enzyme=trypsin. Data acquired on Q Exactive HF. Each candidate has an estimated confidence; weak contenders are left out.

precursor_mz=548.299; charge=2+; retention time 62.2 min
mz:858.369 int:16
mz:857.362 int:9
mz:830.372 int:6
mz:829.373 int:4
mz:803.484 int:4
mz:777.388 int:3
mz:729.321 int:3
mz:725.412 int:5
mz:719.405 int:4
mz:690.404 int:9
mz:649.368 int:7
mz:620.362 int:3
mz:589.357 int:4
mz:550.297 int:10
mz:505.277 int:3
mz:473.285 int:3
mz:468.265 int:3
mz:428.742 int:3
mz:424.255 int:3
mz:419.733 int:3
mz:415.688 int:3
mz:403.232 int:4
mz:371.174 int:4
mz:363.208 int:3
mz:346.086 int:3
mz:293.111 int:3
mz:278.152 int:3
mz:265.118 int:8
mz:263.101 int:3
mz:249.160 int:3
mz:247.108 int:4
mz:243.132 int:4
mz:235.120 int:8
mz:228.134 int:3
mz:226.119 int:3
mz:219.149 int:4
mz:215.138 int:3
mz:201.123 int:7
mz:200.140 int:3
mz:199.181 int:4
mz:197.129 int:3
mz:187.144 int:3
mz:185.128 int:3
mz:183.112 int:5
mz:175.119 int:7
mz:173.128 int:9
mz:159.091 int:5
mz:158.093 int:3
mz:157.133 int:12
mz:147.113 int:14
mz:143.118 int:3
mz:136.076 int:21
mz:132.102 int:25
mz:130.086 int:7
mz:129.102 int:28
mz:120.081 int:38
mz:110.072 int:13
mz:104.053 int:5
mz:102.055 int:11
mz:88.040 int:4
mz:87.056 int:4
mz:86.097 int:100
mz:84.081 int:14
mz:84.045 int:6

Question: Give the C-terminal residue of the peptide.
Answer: Lysine (K)

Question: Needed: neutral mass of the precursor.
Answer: Subtract 1.00728 from the m/z and multiply the result by 2: 1094.583 Da.

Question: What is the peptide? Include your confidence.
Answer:
#1 EYLTSELLK, probability 99%

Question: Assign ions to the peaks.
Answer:
* 147.113 = y1
* 589.357 = y5
* 690.404 = y6
* 803.484 = y7
* 293.111 = b2
* 129.102 = y1-H2O
* 130.086 = y1-NH3
* 102.055 = a1
* 265.118 = a2
* 84.045 = imm(E-H2O)
* 84.081 = imm(K-NH3)
* 86.097 = imm(L/I)
* 136.076 = imm(Y)

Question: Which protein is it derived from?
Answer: Constitutive coactivator of PPAR-gamma-like protein 1 homolog (A0A7M7R2X9), residues 221 to 229; number of other genes with the same peptide: 1.

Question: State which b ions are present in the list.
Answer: b2.